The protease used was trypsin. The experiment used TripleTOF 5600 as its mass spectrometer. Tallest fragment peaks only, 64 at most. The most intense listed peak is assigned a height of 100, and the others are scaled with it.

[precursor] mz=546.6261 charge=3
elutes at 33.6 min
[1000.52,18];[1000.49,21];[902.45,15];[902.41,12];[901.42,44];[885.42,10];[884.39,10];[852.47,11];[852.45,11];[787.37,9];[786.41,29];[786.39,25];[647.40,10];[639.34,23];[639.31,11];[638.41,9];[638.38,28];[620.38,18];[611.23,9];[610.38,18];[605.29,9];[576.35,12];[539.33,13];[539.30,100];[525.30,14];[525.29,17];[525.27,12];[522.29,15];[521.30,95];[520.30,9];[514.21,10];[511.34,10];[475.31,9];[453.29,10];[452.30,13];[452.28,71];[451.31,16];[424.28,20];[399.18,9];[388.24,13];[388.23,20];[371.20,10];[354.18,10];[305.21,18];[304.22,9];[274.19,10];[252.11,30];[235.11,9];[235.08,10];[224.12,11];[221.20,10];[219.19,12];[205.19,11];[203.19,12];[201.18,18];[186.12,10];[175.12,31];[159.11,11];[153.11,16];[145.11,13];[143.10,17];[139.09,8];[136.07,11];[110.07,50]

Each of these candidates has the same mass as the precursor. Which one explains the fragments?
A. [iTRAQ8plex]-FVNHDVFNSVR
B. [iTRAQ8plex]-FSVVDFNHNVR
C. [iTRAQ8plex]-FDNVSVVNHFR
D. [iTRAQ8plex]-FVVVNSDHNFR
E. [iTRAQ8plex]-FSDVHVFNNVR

The answer is [iTRAQ8plex]-FSVVDFNHNVR, option B. The b and y ion matches total 4 for A, 11 for B, 2 for C, 2 for D and 4 for E.

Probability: 0.99
Peak assignments: 539.30 -> b2+ | 521.30 -> b2-H2O+ | 452.28 -> b1+ | 110.07 -> immonium H | 901.42 -> y7+ | 175.12 -> y1+ | 252.11 -> int. NH | 638.38 -> b3+ | 786.39 -> y6+ | 639.34 -> y5+ | 1000.49 -> y8+ | 388.23 -> y3+ | 424.28 -> a1+ | 620.38 -> b3-H2O+ | 610.38 -> a3+ | 525.29 -> y4+ | 852.47 -> b5+ | 274.19 -> y2+ | 371.20 -> y3-NH3+ | 884.39 -> y7-NH3+